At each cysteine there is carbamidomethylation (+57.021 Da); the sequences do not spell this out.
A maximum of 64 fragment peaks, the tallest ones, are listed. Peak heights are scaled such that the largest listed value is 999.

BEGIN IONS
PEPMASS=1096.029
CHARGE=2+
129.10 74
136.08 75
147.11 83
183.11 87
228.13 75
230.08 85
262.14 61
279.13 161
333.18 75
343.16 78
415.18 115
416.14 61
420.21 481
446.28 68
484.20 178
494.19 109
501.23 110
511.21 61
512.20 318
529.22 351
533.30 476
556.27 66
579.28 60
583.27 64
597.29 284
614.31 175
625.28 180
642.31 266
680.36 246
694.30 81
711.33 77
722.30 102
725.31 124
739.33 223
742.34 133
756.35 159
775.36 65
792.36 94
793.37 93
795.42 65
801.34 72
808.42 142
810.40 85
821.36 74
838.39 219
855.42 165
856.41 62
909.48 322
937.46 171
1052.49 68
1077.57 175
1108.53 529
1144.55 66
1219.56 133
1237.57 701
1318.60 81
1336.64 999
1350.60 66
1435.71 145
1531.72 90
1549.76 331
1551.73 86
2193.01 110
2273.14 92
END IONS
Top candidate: LGEDNINVVEGNEQFISAS(+27.99)K (probable, 90%)
Modifications: formylation on S19; Elemental formula: C93H147N25O36; Share of listed intensity explained: 63%; Bonds covered: 14 of 19; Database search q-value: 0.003; Protein: Serine protease 1 (PRSS1, P00760); Residues: 73-92; Residues whose order the peaks leave open: L1-D4, G11-N12, F15-I16
Ion assignments: 147.11: y1 +K | 262.14: y2 +S(+27.99) | 333.18: y3 +A | 420.21: y4 +S | 680.36: y6 +FI | 808.42: y7 +Q | 937.46: y8 +E | 1108.53: y10 +GN | 1237.57: y11 +E | 1336.64: y12 +V | 1435.71: y13 +V | 1549.76: y14 +N | 415.18: b4 | 529.22: b5 +N | 642.31: b6 +I | 756.35: b7 +N | 855.42: b8 +V | 129.10: y1-H2O | 1219.56: y11-H2O | 511.21: b5-H2O | 512.20: b5-NH3 | 625.28: b6-NH3 | 739.33: b7-NH3 | 838.39: b8-NH3 | 501.23: a5 | 614.31: a6 | 228.13: int NI | 230.08: int DN | 343.16: int DNI

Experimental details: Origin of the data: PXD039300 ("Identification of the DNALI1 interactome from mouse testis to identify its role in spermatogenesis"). The analysed material came from Mus musculus. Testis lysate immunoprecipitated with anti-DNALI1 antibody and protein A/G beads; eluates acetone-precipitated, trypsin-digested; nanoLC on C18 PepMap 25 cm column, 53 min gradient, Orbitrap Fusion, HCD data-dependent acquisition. The digest was prepared with trypsin. These are deconvoluted peaks, so an ion of higher charge, the precursor included, can appear at its 1+ m/z.